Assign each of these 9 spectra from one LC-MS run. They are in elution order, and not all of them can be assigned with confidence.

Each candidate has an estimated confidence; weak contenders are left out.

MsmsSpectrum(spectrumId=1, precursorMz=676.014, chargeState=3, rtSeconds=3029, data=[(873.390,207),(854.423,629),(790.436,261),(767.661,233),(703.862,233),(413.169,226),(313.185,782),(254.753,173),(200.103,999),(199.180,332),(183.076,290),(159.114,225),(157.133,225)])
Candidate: AQLLPDAEGLYPQHM[+15.9949]VAR as its M+1 isotope - 55%
Peak labels:
b2-NH3 183.076
b2 200.103
b3 313.185
int. PDAE 413.169
y7-CH4SO 790.436
y7 854.423

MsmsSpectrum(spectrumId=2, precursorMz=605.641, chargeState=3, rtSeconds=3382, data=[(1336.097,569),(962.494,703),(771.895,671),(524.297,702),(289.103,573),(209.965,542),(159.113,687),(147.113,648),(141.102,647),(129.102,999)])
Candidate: GDVSVSGHIGWSISDGLK as its M+1 isotope - 60%
Peak labels:
y1-H2O 129.102
y1 147.113
y3 2+ 159.113
y15 2+ 771.895
y9 962.494

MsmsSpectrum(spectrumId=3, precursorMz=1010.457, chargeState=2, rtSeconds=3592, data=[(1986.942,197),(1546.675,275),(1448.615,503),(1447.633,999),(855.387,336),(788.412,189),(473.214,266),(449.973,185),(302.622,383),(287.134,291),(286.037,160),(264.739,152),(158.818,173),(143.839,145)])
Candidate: TGQWVGDC[+57.0215]FIYTNSTNR as its M+1 isotope - 90%
Intensity explained: 51%
Peak labels:
b3 287.134
b4 473.214
y7 855.387
y12 1447.633
y13 1546.675

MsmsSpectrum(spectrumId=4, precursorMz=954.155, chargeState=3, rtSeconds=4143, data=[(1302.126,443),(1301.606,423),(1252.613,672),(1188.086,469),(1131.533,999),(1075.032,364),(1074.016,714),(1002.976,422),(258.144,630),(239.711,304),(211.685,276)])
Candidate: SAVVQ[+0.9840]IDAAPFRQWYEAHYGQPIGR - 50%; or SAVVQIDAAPFRQWYEAHYGQPIGR as its M+1 isotope - 40%
A deamidated peptide is hard to tell from a heavier isotope of the unmodified one.
Peak labels (top candidate):
b3 258.144
y16 2+ 1002.976
y18 2+ 1074.016
y19 2+ 1131.533
y20 2+ 1188.086
y21 2+ 1252.613
y22 2+ 1302.126

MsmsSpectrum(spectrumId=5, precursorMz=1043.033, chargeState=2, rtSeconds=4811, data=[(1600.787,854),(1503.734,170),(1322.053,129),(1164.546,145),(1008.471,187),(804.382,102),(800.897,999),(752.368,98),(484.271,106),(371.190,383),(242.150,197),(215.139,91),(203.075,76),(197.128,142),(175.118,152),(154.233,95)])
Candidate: GAIEIPPLEYTPVDEVADR as its M+1 isotope - 90%
Intensity explained: 83%
Peak labels:
y1 175.118
int. PV 197.128
b3 242.150
b4 371.190
b5 484.271
y13 2+ 752.368
y14 2+ 800.897
y10 1164.546
y13 1503.734
y14 1600.787

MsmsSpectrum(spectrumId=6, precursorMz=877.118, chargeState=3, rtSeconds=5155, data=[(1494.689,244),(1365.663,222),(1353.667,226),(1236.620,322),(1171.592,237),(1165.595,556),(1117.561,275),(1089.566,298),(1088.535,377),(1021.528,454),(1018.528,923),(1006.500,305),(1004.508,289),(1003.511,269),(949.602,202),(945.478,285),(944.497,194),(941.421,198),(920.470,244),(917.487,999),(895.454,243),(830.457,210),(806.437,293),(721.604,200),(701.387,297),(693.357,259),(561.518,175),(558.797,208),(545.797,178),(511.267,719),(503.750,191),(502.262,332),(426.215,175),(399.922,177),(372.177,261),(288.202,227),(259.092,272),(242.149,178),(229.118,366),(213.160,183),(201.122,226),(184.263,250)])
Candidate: LPAEGPQLNTLEEAFTSENWIIR as its M+1 isotope - 99%
Intensity explained: 47%
Peak labels:
int. QL 242.149
int. EE 259.092
y2 288.202
int. LEE 372.177
b7 693.357
b8 806.437
y6 830.457
y7 917.487
b9 920.470
b10-H2O 1003.511
b10-NH3 1004.508
y8 1018.528
b10 1021.528
y9 1165.595
y10 1236.620
y11 1365.663

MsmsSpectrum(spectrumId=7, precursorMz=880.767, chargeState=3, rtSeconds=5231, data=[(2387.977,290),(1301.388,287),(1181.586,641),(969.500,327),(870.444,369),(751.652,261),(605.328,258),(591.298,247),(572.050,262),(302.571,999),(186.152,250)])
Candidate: TVFAM[+15.9949]PETTIGFFPDVGGSFFLSR as its M+1 isotope - 60%
Peak labels:
y11 2+ 591.298
y8 870.444
y9 969.500
y11 1181.586

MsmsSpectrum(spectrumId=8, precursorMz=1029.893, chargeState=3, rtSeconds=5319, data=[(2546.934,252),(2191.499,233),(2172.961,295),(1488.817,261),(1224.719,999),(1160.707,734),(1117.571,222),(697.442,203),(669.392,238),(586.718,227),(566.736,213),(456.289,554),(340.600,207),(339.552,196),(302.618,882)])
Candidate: LTLNNIPSTSDFLSSTGLPLGM[+15.9949]ILQPLAR as its M+2 isotope - 60%
Peak labels:
y4 456.289
b6 669.392
y6 697.442
y11 1224.719

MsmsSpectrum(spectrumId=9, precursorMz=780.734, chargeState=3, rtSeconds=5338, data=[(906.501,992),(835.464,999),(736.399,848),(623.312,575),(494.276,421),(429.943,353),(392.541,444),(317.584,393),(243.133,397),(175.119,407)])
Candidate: M[+15.9949]SEQLLEASDLSLAVLETAFR as its M+1 isotope - 90%
Intensity explained: 80%
Peak labels:
y1 175.119
int. LE 243.133
y4 494.276
y5 623.312
y6 736.399
y7 835.464
y8 906.501

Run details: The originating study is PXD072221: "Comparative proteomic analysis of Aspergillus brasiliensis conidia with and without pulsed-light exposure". Taxonomy: Aspergillus brasiliensis CBS 101740. Proteolysis: trypsin. Acquisition was done on Q Exactive HF.